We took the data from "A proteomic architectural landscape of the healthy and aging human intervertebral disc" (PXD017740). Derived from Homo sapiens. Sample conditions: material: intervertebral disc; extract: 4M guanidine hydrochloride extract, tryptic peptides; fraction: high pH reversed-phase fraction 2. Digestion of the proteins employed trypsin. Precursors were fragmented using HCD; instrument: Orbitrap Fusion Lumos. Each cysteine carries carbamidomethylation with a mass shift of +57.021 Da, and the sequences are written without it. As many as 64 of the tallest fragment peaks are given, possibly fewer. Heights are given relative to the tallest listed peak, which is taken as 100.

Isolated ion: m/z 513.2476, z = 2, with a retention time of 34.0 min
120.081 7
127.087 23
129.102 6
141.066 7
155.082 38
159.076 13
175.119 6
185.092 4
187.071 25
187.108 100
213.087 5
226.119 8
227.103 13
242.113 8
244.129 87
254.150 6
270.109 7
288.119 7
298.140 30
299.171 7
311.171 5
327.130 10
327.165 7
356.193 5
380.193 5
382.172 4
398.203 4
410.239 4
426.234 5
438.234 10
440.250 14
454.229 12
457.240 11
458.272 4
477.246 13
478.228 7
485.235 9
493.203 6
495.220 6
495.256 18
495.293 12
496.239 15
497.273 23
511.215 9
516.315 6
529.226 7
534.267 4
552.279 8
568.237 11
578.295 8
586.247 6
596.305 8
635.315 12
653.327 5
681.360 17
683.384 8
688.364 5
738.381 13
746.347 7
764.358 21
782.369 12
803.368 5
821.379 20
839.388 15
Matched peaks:
mz,ion
127.087,int. GP-CO
155.082,int. GP
159.076,a2
185.092,int. PS
187.071,b2
187.108,y2
226.119,y3-H2O
242.113,int. GPS
244.129,y3
254.150,int. GPV
270.109,b3-H2O
288.119,b3
311.171,int. GPVG
327.130,b4-H2O
438.234,int. PSGPV
440.250,y5
495.256,int. PSGPVG
497.273,y6
511.215,b6-H2O
529.226,b6
568.237,b7-H2O
586.247,b7
681.360,y8
738.381,y9
764.358,b9-H2O
782.369,b9
821.379,b10-H2O
839.388,b10
Possible identities:
1. GETGPSGPVGPA (0.99)
Modifications: none | Monoisotopic mass: 1024.4825 Da | Backbone bonds with an ion: 7 of 11 | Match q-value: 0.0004 | Protein: Collagen alpha-2(I) chain (COL1A2, P08123) | Protein positions: 979-990 | Organism: Homo sapiens | Order taken from the database: G1-E2, P5-S6, P8-V9, P11-A12